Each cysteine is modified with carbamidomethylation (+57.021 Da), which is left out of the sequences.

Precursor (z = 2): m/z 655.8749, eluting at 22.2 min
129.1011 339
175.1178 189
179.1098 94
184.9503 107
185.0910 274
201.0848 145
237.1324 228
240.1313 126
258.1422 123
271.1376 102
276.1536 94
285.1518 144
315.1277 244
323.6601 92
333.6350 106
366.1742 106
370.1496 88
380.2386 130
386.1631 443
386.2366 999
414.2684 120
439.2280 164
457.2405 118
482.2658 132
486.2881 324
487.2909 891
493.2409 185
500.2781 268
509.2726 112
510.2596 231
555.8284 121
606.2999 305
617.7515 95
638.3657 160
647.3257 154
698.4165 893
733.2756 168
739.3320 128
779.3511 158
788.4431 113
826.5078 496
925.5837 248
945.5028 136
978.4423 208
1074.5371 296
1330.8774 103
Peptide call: AENAVKPLIAER (prob. 99%)
Calculated mass: 1309.7354 Da | Precursor error: -0.1 ppm | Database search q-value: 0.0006 | Observed mass: 1309.735 Da | Residues whose order the peaks leave open: A1-E2, P7-E11
Peak assignments:
- 175.1178: y1
- 201.0848: b2
- 285.1518: int. NAV
- 315.1277: b3
- 386.1631: b4
- 555.8284: y10^2
- 698.4165: y6
- 826.5078: y7
- 925.5837: y8

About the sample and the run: The protein sample was treated with trypsin for digestion. Acquired on Orbitrap Exploris 480 with HCD.